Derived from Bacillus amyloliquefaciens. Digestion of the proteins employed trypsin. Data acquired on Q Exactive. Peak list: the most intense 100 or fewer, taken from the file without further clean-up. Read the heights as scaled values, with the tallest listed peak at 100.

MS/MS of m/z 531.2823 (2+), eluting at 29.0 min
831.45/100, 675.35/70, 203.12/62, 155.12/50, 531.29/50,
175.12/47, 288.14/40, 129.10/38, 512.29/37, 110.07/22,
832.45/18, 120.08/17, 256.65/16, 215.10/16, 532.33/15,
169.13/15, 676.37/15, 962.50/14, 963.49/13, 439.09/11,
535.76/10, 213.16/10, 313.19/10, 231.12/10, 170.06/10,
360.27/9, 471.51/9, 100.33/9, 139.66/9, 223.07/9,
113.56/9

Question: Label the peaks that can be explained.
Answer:
175.12 y1
512.29 y4
256.65 y4 2+
675.35 y5
831.45 y7
962.50 y8
231.12 b2
288.14 b3
203.12 a2
110.07 imm. H
832.45 y7 13C

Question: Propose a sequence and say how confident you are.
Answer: VMGVYHVTR (confidence 0.99)